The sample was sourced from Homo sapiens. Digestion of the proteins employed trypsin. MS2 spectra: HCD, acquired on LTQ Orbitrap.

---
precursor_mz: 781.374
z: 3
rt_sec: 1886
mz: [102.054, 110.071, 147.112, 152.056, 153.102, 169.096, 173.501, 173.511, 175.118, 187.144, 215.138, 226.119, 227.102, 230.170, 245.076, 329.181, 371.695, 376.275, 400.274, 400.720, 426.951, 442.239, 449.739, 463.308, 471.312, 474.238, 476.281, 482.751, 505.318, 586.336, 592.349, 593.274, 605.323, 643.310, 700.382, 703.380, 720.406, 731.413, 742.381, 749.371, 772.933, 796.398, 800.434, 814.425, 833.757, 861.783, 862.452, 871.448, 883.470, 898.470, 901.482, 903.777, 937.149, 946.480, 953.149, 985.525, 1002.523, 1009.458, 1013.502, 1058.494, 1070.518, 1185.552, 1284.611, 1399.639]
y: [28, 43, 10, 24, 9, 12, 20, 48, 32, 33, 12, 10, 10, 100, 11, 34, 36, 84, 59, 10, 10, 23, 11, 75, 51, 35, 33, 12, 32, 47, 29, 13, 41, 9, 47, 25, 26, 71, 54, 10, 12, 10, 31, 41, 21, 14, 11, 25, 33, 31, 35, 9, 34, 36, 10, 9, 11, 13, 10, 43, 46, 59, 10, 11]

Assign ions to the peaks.
intact tag at 230.170, y11 at 1185.552, b2 at 400.274, y6 at 742.381, b3 at 471.312, b5 at 700.382, b4 at 586.336, y10 at 1070.518, b8 at 1058.494, immonium H at 110.071, y5 at 605.323, b6 at 814.425, y6^2 at 371.695, y4 at 476.281, y1 at 175.118, y8 at 898.470, immonium E at 102.054, y11^2 at 593.274, y8^2 at 449.739, y13 at 1399.639, y9 at 1013.502, y12 at 1284.611

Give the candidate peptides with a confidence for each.
[+229.1629]-AVADNNEDVDGDGVHEITSR
P(correct): 99%
Alternative assignments: n/a

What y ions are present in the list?
y1, y4, y5, y6, y8, y9, y10, y11, y12 and y13.

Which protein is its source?
Jouberin (AHI1, Q8N157), residues 310 to 329.

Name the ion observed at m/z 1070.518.
At m/z 1070.518: y10, corresponding to the last 10 residues (GDGVHEITSR), charge 1+.